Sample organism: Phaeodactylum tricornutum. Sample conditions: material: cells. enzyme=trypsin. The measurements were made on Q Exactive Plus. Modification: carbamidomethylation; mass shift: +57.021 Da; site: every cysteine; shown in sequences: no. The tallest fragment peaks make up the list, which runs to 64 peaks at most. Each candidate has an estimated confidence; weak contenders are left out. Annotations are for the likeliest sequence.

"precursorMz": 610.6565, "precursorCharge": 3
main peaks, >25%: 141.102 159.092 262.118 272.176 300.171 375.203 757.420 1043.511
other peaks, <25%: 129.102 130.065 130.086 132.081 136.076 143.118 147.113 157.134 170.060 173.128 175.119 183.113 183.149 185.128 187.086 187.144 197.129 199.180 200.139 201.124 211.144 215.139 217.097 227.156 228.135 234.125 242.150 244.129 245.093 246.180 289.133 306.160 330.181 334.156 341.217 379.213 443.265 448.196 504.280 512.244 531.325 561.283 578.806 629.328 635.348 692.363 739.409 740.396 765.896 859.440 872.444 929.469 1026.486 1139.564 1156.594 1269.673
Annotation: y1-18 129.102; y1-17 130.086; y1 147.113; W immonium 159.092; internal-NL-28 200.139; internal-NL 228.135; internal-FN-28 234.125; y2 246.180; internal-FN 262.118; a2 272.176; b2 300.171; internal-WF-28 306.160; internal-WF 334.156; internal-NLL 341.217; internal-FNL 375.203; y6^2 379.213; internal-WFN 448.196; internal-PERE 512.244; y4 531.325; b4 561.283; y10^2 578.806; y11^2 635.348; y12^2 692.363; y6-18 739.409; y6-17 740.396; y6 757.420; y13^2 765.896; y7 872.444; y8 929.469; y9-17 1026.486; y9 1043.511; y10-17 1139.564; y10 1156.594; y11 1269.673
Best candidate: IWFNLLNGDPEREVK [very strong]
Chemical formula: C84H128N22O24
Precursor error: +0.3 ppm
Bond coverage: 11 of 14
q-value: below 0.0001
Taxon: Phaeodactylum tricornutum
Order not shown by the fragments: I1-W2, P10-E11, R12-E13